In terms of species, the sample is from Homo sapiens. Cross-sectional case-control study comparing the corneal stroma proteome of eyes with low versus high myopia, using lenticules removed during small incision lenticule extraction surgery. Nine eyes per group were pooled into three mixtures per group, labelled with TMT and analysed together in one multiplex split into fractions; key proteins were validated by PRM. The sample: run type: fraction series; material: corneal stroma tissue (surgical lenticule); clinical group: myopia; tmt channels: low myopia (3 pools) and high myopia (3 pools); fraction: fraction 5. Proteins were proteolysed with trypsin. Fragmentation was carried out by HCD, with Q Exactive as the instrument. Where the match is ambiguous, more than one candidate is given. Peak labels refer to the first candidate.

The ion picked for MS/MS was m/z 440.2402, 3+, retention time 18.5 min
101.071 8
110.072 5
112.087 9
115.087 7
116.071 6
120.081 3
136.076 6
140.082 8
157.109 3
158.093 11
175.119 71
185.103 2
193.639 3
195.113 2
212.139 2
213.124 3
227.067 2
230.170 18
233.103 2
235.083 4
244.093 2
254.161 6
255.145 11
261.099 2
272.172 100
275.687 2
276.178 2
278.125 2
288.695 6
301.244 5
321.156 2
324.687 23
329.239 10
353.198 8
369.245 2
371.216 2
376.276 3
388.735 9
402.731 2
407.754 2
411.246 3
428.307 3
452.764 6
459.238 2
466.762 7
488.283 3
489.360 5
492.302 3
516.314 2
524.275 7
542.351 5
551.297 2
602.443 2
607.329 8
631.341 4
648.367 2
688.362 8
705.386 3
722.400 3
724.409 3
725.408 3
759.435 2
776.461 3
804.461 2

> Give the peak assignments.
175.119 y1, 272.172 y2, 193.639 b1²⁺, 648.367 b3, 324.687 b3²⁺, 705.386 b4, 353.198 b4²⁺, 804.461 b5, 402.731 b5²⁺, 466.762 b6²⁺, 524.275 b7²⁺, 157.109 y1-H2O, 158.093 y1-NH3, 254.161 y2-H2O, 255.145 y2-NH3, 516.314 b2-NH3, 631.341 b3-NH3, 688.362 b4-NH3, 776.461 a5, 244.093 QD internal, 101.071 imm Q, 112.087 imm R-NH3, 120.081 imm F, 230.170 cleaved tag

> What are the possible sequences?
(tmt)-RFDGVQDPR [0.99]

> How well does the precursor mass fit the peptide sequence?
theoretical_mz=440.2404; error=-0.4 ppm.